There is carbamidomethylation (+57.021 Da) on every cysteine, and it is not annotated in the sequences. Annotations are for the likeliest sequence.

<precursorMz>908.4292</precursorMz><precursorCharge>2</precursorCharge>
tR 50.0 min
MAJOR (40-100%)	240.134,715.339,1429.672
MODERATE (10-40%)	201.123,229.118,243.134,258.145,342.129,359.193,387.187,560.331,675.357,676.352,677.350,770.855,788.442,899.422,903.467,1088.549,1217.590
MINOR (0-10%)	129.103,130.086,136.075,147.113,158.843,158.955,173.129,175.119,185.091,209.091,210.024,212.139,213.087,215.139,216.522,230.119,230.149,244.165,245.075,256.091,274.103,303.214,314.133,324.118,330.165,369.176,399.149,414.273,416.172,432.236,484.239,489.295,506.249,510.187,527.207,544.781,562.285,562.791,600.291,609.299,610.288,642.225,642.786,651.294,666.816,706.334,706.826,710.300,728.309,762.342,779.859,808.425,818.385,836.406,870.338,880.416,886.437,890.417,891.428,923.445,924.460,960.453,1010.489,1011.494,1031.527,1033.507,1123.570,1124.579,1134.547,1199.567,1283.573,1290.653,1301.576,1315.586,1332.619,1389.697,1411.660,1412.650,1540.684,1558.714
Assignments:
* 147.113 = y1
* 303.214 = y2
* 489.295 = y3
* 560.331 = y4
* 675.357 = y5
* 788.442 = y6
* 903.467 = y7
* 1031.527 = y8
* 1088.549 = y9
* 544.781 = y9 2+
* 1217.590 = y10
* 609.299 = y10 2+
* 1332.619 = y11
* 666.816 = y11 2+
* 1429.672 = y12
* 715.339 = y12 2+
* 1558.714 = y13
* 779.859 = y13 2+
* 836.406 = y14 2+
* 258.145 = b3
* 387.187 = b4
* 484.239 = b5
* 728.309 = b7
* 129.103 = y1-H2O
* 130.086 = y1-NH3
* 886.437 = y7-NH3
* 600.291 = y10-H2O 2+
* 1315.586 = y11-NH3
* 1411.660 = y12-H2O
* 1412.650 = y12-NH3
* 706.334 = y12-H2O 2+
* 706.826 = y12-NH3 2+
* 770.855 = y13-H2O 2+
* 240.134 = b3-H2O
* 369.176 = b4-H2O
* 710.300 = b7-H2O
* 230.149 = a3
* 359.193 = a4
* 899.422 = parent-H2O 2+
* 173.129 = int. SI-CO
* 185.091 = int. PD-CO
* 201.123 = int. SI
* 213.087 = int. PD
* 215.139 = int. IE-CO
* 229.118 = int. DL
* 243.134 = int. IE
* 245.075 = int. DE
* 324.118 = int. EPD-H2O
* 330.165 = int. SIE
* 342.129 = int. EPD
* 399.149 = int. PDEG
* 527.207 = int. PDEGQ
Peptide matches:
  GSIEPDEGQDLDAWRK	0.99
Modifications: none
Molecular formula: C77H118N22O29
Precursor mass error: +0.2 ppm
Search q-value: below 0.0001
Taxon: Ectocarpus siliculosus
Precursor neutral mass: 1814.844 Da
Order not fixed by the main ion series: G1-S2

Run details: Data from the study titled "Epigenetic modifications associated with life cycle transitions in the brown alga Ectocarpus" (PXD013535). organism=Ectocarpus siliculosus. Sample details: strain: Ec32; material: histones from isolated nuclei; extract: acid-extracted histones, SDS-PAGE gel band, protease digest. Protease: trypsin. Fragment spectra were generated by HCD and measured on Q Exactive HF-X.